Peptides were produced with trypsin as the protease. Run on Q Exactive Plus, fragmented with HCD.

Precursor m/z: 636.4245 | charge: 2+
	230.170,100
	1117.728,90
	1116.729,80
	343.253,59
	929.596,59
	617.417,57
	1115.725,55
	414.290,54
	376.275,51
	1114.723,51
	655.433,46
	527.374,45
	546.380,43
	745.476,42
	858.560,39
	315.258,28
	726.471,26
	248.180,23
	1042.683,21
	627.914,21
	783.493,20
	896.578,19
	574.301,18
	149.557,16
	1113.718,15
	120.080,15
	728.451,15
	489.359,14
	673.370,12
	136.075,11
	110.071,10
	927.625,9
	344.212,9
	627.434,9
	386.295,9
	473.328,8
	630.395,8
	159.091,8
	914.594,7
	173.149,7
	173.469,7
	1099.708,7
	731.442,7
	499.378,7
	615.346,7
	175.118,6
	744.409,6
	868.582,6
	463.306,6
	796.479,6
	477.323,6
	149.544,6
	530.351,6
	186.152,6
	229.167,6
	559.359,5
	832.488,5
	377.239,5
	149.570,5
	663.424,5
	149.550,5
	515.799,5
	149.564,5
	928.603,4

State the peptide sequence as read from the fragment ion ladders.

Precursor m/z = 636.4245, charge = 2+, neutral mass = 1270.834 Da.

y fragments, read from the C-terminus, starting with one water and one proton (19.018):
y1 376.275: +357.257 = K(+229.16)
y2 489.359: +113.084 = L/I
y3 546.380: +57.021 = G
y4 617.417: +71.037 = A
y5 745.476: +128.059 = Q
y6 858.560: +113.084 = L/I
y7 929.596: +71.036 = A
The last y ion falls 342.25 short of MH+, which corresponds to L/I with the terminal +229.16

b ions, from the N-terminus, starting at a proton (1.007):
b1 343.253: +342.246 = L/I with the terminal +229.16
b2 414.290: +71.037 = A
b3 527.374: +113.084 = L/I
b4 655.433: +128.059 = Q
b5 726.471: +71.038 = A
b6 783.493: +57.022 = G
b7 896.578: +113.085 = L/I
From the final b ion to the whole peptide (MH+ minus water): 357.25 = K(+229.16)

The peptide matched here is [TMT6plex]-LALQAGLK[TMT6plex]; its mass is calculated as 1270.838 Da. The steps do not tell L from I, so the letters chosen there are not shown by the ladders.

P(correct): 99%
Labelled peaks: whole tag at 230.170, a1 at 315.258, b1 at 343.253, y1 at 376.275, a2 at 386.295, b2 at 414.290, y2 at 489.359, a3 at 499.378, b3 at 527.374, y3 at 546.380, y4 at 617.417, a4 at 627.434, precursor-NH3++ at 627.914, b4 at 655.433, b5 at 726.471, y5-NH3 at 728.451, y5 at 745.476, b6 at 783.493, y6 at 858.560, a7 at 868.582, b7 at 896.578, y7 at 929.596